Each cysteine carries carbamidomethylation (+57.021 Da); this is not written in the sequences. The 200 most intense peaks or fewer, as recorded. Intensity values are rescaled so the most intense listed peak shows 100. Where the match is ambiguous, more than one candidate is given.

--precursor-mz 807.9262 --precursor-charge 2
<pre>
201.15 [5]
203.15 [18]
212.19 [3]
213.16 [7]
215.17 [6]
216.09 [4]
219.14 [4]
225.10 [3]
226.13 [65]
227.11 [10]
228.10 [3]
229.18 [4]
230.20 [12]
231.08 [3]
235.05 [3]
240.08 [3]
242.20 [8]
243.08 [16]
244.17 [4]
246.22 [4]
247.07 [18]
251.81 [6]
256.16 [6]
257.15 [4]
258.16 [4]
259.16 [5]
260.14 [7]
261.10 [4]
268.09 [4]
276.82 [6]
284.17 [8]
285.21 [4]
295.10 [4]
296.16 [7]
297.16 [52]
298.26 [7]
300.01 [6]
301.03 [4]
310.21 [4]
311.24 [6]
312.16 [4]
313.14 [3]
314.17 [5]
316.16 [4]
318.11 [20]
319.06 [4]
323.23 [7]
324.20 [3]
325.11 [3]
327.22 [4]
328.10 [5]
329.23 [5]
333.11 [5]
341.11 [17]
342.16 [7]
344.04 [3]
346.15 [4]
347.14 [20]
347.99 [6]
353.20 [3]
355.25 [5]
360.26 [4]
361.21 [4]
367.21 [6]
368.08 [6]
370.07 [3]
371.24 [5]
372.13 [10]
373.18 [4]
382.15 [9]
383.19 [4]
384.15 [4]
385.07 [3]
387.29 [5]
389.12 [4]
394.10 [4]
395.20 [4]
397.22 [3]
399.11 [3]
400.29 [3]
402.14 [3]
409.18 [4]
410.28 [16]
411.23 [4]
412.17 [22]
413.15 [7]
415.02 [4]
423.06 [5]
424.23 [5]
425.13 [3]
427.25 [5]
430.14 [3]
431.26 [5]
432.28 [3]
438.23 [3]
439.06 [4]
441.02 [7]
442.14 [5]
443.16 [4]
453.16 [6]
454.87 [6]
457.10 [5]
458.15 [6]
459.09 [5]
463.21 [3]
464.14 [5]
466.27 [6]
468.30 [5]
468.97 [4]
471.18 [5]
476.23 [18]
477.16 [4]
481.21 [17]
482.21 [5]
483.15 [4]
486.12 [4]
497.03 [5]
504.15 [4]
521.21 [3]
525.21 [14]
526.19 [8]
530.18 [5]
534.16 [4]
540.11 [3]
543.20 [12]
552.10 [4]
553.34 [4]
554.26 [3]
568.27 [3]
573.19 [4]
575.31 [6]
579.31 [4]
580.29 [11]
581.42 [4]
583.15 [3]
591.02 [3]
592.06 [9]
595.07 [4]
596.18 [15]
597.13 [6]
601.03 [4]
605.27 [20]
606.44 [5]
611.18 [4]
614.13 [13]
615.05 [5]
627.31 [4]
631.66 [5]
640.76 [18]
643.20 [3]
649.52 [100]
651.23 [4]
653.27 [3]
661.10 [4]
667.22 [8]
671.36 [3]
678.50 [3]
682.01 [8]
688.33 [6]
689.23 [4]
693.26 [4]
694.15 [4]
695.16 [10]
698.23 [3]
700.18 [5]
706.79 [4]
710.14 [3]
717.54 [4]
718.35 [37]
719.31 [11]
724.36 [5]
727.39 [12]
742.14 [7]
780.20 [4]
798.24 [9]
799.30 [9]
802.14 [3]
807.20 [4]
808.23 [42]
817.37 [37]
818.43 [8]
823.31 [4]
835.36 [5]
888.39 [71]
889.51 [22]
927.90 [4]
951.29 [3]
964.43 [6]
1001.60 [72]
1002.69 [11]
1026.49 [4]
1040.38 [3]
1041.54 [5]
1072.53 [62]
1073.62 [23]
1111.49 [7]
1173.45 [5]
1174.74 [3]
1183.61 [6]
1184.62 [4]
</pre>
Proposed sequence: AMDPQALAVLEESLK
Assignment confidence: 99%
Could also be: none close
Modifications: none; Theoretical neutral mass: 1613.8335 Da; Backbone bonds with an ion: 11 of 14; From protein: Polyketide synthase PksL (pksL, Q05470); Location: 4153-4167; Protein's organism: Bacillus subtilis
Fragment assignments:
260.14  y2
347.14  y3
476.23  y4
605.27  y5
718.35  y6
817.37  y7
888.39  y8
1001.60  y9
1072.53  y10
649.52  y12²⁺
203.15  b2
318.11  b3
543.20  b5
614.13  b6
727.39  b7
243.08  y2-NH3
300.01  b3-H2O
525.21  b5-H2O
596.18  b6-H2O
477.16  y4 M+1
606.44  y5 M+1
615.05  b6 M+1
719.31  y6 M+1
818.43  y7 M+1
889.51  y8 M+1
1002.69  y9 M+1
1073.62  y10 M+1

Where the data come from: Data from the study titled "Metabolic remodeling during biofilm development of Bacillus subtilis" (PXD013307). The biological material was derived from Bacillus subtilis subsp. subtilis NCIB 3610 = ATCC 6051 = DSM 10. Recorded for this sample: strain: NCIB 3610; material: pellicle biofilm cells; time: 32 h. Protease used: trypsin. Frag. method: HCD. The fragment scans are low resolution (about ±0.5 m/z).